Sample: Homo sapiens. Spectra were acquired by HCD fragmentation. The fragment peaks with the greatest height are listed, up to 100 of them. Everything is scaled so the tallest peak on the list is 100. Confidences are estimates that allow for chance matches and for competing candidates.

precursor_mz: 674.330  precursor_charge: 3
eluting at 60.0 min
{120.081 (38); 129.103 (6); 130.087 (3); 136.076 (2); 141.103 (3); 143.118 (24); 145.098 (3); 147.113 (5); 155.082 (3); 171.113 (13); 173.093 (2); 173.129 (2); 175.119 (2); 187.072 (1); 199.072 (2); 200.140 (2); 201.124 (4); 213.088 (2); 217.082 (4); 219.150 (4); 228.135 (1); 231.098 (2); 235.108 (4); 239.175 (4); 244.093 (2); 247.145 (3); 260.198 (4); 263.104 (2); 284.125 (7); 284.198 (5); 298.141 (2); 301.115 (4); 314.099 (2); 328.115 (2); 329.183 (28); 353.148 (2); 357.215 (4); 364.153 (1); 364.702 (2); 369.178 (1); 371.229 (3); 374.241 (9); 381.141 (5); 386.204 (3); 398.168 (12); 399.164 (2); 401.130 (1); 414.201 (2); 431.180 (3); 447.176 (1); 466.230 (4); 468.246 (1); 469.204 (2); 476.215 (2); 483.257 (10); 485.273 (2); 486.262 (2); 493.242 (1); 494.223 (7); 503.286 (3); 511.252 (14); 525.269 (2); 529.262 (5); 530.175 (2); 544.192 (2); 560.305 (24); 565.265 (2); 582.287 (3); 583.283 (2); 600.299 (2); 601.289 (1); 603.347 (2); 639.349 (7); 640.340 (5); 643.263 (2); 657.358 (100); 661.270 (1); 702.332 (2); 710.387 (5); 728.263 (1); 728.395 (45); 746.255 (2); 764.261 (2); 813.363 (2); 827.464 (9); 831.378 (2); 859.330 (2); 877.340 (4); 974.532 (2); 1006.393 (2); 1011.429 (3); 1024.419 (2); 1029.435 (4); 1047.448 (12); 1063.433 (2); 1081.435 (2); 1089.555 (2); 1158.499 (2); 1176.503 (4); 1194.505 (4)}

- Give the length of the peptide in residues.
  19 amino acid residues.

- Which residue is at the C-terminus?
  Lysine, written K.

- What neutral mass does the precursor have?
  2019.968 Da; that is (m/z − 1.00728) times 3.

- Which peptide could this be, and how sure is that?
  GILSDDTETDFVAPGENLK
Estimated probability: 99%

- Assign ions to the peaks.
  120.081 = imm(F), 129.103 = y1-18, 130.087 = y1-17, 143.118 = a2, 147.113 = y1, 155.082 = int(PG), 171.113 = b2, 173.129 = int(LS-28), 187.072 = int(GE), 199.072 = int(DT-18), 200.140 = int(NL-28), 201.124 = int(LS), 213.088 = int(TE-18), 217.082 = int(DT), 219.150 = int(FV-28), 228.135 = int(NL), 231.098 = int(TE), 235.108 = int(DF-28), 244.093 = int(EN), 247.145 = int(FV), 260.198 = y2, 263.104 = int(DF), 284.125 = int(PGE), 284.198 = b3, 301.115 = int(GEN), 329.183 = y6^2+, 357.215 = y3-17, 364.153 = int(TDF), 364.702 = y7^2+, 371.229 = b4, 374.241 = y3, 398.168 = int(PGEN), 414.201 = int(GENL), 431.180 = int(LSDD), 447.176 = int(DTET), 468.246 = b5-18, 485.273 = y4-18, 486.262 = b5, 503.286 = y4, 511.252 = int(PGENL), 560.305 = y5, 601.289 = b6, 639.349 = y6-18, 657.358 = y6, 702.332 = b7, 710.387 = y7-18, 728.395 = y7, 813.363 = b8-18, 827.464 = y8, 831.378 = b8, 974.532 = y9, 1029.435 = b10-18, 1047.448 = b10, 1089.555 = y10, 1176.503 = b11-18

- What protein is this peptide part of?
  Eukaryotic peptide chain release factor GTP-binding subunit ERF3B (GSPT2, Q8IYD1), residues 474 to 492.

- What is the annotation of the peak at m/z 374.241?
  The ion y3 accounts for m/z 374.241: the last 3 residues (NLK), charge 1+.

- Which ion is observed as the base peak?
  m/z 657.358 corresponds to y6, i.e. the last 6 residues (PGENLK), charge 1+.